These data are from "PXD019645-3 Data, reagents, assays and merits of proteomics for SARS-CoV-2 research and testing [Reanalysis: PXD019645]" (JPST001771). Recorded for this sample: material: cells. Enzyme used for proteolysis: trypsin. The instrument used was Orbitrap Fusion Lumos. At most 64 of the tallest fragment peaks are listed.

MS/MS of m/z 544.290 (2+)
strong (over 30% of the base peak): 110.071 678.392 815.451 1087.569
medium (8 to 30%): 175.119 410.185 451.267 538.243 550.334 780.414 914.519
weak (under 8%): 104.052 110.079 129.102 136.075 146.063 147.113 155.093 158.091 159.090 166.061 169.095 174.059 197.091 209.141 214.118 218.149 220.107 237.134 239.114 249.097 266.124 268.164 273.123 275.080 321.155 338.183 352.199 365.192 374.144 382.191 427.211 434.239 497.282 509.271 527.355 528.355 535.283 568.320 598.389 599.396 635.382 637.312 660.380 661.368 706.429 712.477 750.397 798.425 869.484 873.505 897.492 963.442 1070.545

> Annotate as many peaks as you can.
y1 +R 175.119; y2 +Y 338.183; y3 +L 451.267; y4 +V 550.334; y5 +Q 678.392; y6 +H 815.451; y7 +V 914.519; b1 +(ac)-M 174.059; b3 +VH 410.185; b4 +Q 538.243; b5 +V 637.312; b6 +L 750.397; y1-NH3 158.091; y2-NH3 321.155; y3-NH3 434.239; y5-NH3 661.368; y6-NH3 798.425; y7-NH3 897.492; a1 146.063; a3 382.191; p-H2O^2+ 535.283; p 1087.569; VH-CO internal 209.141; VH internal 237.134; HQ internal 266.124; VHQ internal 365.192; Imm-M 104.052; Imm-H 110.071; Imm-Y 136.075

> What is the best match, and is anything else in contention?
(ac)-MVHQVLYR - firm

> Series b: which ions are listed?
b1, b3, b4, b5 and b6.